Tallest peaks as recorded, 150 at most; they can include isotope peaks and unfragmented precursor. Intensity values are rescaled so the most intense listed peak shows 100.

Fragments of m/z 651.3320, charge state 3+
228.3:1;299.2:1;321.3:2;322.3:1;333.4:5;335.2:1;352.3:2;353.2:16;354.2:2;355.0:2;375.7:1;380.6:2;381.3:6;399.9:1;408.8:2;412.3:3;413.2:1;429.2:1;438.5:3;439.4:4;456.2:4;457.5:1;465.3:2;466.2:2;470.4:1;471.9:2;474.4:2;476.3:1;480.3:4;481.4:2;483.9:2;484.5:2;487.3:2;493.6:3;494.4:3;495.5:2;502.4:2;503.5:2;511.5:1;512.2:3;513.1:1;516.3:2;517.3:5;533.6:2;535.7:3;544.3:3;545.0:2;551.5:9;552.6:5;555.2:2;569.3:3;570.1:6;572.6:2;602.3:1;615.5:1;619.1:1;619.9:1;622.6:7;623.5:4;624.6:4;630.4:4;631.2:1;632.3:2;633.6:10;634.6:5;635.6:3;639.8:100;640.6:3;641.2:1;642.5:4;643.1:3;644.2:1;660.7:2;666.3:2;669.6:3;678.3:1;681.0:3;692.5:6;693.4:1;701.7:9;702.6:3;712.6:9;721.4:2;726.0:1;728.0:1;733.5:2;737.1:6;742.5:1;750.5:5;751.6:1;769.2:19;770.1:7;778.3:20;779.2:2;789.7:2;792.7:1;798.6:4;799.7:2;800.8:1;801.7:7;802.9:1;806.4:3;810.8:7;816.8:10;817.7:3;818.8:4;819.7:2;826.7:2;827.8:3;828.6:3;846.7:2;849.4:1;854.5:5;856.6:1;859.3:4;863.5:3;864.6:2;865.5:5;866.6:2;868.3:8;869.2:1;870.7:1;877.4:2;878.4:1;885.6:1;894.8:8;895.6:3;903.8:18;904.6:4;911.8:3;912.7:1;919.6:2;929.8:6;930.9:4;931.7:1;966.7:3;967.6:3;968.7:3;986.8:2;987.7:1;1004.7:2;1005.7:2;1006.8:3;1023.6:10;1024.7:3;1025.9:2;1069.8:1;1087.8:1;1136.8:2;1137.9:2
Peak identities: 778.3 = y15++; 769.2 = y15-H2O++; 903.8 = b18++ or y18-H2O++; 633.6 = y12-H2O++; 1023.6 = y10+; 816.8 = b8+; 701.7 = b14++; 551.5 = y5+; 712.6 = y14-H2O++; 894.8 = b18-H2O++; 622.6 = y6+; 929.8 = b9+; 750.5 = y7+; 865.5 = y8+; 333.4 = y3+; 930.9 = b9+ isotope; 480.3 = y4+; 911.8 = b9-H2O+; 827.8 = y16++; 669.6 = b7+; 966.7 = y9+; 817.7 = b8+ isotope; 1024.7 = y10+ isotope; 986.8 = b10+; 866.6 = y8+ isotope; 481.4 = y4+ isotope; 987.7 = b10+ isotope; 751.6 = y7+ isotope; 912.7 = b9-H2O+ isotope
Best match: QVAVLSAFLGTDQAAM(+15.99)DAK [99%]
Modifications: oxidation on M16
Calculated mass: 1950.9721 Da
Mass error: +1.1 ppm
Matched intensity: 31%
Precursor neutral mass: 1950.974 Da
Residues whose order the peaks leave open: Q1-A3, L5-A7, D17-K19

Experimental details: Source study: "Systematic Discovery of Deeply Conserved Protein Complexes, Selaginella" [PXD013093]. organism=Selaginella moellendorffii. Conditions of this sample: run type: fraction series; material: green tissue; extract: native protein extract, size exclusion chromatography; fraction: SEC fraction 33. The protein sample was treated with trypsin for digestion. Instrument = Orbitrap Fusion Lumos. Expect fragment mass errors of up to 0.5 m/z.